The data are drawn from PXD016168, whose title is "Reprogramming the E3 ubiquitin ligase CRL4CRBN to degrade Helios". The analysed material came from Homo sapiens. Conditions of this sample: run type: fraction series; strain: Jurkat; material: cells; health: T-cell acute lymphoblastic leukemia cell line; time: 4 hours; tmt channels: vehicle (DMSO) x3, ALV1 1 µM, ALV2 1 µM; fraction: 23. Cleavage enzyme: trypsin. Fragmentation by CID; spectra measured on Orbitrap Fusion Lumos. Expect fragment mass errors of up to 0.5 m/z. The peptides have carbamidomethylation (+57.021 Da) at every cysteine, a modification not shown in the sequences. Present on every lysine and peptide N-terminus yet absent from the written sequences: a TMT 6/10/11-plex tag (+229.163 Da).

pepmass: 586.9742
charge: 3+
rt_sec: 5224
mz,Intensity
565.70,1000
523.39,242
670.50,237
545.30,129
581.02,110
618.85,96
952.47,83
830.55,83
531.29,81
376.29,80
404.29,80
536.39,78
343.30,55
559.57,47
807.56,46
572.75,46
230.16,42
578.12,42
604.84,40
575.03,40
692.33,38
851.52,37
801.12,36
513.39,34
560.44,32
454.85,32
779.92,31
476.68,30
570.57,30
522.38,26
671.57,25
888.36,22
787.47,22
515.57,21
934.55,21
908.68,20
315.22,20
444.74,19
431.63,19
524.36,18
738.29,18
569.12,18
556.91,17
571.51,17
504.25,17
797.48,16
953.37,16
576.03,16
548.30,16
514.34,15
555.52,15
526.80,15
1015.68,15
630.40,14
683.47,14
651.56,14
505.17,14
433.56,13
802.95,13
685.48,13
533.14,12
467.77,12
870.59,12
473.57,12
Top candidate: CNM[Oxidation]SLTHFFK - 0.99
PTMs: oxidation on M3
Formula: C73[13C]8H125N17[15N]2O20S2
Theoretical neutral mass: 1757.8999 Da
Matched intensity: 39%
Cleavages seen: 5 of 9
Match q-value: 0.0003
Protein match: 2',5'-phosphodiesterase 12 (PDE12, Q6L8Q7)
Residues: 530-539
Protein's organism: Homo sapiens
Order not fixed by the main ion series: C1-L5
Marked peaks:
y1+: 376.29
y4++: 404.29
y5++: 454.85
y2+: 523.39
y2+ isotope: 524.36
b7-H2O++: 536.39
b7++: 545.30
p-H2O+++: 581.02
b8++: 618.85
y3+: 670.50
y3+ isotope: 671.57
b9++: 692.33
y4+: 807.56
b5+: 851.52
y5+: 908.68
b6-H2O+: 934.55
b6+: 952.47
b6+ isotope: 953.37